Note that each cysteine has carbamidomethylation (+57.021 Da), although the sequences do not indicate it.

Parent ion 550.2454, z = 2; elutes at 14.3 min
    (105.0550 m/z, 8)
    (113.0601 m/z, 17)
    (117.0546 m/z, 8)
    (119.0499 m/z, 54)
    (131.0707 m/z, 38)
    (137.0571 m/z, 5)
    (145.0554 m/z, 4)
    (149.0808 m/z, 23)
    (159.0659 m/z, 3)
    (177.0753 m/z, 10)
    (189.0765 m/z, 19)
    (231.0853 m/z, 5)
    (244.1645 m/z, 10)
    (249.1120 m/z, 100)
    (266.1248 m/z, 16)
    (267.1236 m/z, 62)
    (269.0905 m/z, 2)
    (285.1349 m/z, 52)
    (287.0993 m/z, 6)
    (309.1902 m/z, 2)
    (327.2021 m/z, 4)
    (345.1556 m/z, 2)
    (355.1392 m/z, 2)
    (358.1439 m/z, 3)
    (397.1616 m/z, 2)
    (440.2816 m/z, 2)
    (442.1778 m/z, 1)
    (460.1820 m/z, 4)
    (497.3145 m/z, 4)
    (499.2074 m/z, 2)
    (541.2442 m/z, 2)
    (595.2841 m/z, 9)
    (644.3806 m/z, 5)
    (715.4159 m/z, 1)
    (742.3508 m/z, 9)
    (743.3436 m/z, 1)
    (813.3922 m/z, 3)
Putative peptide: DGNAFGLT[Phospho]PK
How sure: fairly confident, 90%
Alternatives: none in contention
Formula: C45H71N12O18P | Monoisotopic mass: 1098.4747 Da | Precursor mass error: +1.4 ppm | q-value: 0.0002 | Measured neutral mass: 1098.476 Da | Residues the ladder does not order: D1-N3, G6-T8, P9-K10
Fragment matches: y2 = 244.16, b3-H2O = 269.09, b3 = 287.10, y3-H3PO4 = 327.20, y4-H3PO4 = 440.28, y5-H3PO4 = 497.31, p-H2O++ = 541.24, y5 = 595.28, y6-H3PO4 = 644.38, y7-H3PO4 = 715.42, y6 = 742.35, y7 = 813.39

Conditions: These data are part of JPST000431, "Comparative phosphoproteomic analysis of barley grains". The study asks how abscisic acid signalling through protein phosphorylation changes during after-ripening, when barley seed dormancy is lost. Phosphoproteomes of embryos from barley grains were compared. Conditions of this sample: organism: Hordeum vulgare; material: seed embryo; extract: phosphopeptide enrichment (HAMMOC). The digesting enzyme was trypsin. Measurements were performed with TripleTOF 5600 as the instrument.